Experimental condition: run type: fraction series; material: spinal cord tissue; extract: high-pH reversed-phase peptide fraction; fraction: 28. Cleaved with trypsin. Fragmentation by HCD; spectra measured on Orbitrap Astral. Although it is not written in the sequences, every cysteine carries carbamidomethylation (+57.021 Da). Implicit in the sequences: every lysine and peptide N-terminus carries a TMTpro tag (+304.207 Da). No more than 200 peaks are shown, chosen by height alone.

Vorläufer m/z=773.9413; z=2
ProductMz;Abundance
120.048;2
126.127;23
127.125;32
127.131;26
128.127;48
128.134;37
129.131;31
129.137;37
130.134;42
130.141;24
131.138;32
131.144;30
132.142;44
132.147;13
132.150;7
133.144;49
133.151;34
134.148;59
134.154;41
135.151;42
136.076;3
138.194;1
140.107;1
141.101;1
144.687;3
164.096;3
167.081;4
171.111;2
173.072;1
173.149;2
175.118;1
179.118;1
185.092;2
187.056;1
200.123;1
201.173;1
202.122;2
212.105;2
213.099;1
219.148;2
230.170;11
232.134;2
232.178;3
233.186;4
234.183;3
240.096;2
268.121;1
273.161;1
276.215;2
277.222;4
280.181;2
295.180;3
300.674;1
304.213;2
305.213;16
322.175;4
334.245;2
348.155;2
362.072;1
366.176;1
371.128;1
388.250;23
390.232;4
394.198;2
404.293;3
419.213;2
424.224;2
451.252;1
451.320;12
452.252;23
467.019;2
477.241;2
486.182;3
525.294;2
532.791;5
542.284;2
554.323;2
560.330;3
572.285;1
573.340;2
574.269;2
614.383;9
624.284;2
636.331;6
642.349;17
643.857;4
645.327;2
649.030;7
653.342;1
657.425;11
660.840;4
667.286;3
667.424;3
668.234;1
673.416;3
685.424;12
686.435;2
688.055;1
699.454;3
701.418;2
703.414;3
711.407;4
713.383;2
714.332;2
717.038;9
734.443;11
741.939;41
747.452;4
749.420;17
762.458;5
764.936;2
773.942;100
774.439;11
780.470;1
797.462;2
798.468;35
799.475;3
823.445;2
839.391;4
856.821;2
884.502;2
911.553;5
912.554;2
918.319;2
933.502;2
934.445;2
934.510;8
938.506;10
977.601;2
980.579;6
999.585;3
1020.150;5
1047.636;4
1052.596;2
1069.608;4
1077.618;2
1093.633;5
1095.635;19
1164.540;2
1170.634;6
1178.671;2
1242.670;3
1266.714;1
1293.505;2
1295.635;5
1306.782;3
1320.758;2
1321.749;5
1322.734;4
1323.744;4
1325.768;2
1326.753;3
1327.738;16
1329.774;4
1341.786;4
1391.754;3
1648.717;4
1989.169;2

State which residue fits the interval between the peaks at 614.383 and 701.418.
The spacing of 87.035 matches serine (S), whose residue mass is 87.032.

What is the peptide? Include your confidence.
M[Oxidation]PSLPSYK
Confidence: 99%

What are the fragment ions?
126.127,reporter ion
127.125,reporter ion
127.131,reporter ion
128.127,reporter ion
128.134,reporter ion
129.131,reporter ion
129.137,reporter ion
130.134,reporter ion
130.141,reporter ion
131.138,reporter ion
131.144,reporter ion
132.142,reporter ion
132.147,reporter ion
132.150,reporter ion
133.144,reporter ion
133.151,reporter ion
134.148,reporter ion
134.154,reporter ion
135.151,reporter ion
136.076,immonium Y
305.213,whole tag
348.155,int(PSY)
451.320,y1
452.252,b1
614.383,y2
636.331,b3
645.327,int(PSLPSY)
685.424,b4-CH4SO
701.418,y3
741.939,p-CH4SO^2+
749.420,b4
764.936,p-H2O^2+
773.942,p^2+
774.439,p^2+ isotope
798.468,y4
799.475,y4 isotope
911.553,y5
912.554,y5 isotope
933.502,b6
980.579,y6-H2O
1077.618,y7-H2O
1095.635,y7

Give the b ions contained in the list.
b1, b3, b4 and b6.

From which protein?
Transketolase (TKT, P29401), residues 303 to 310.

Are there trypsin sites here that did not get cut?
Zero.

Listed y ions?
y1, y2, y3, y4, y5 and y7.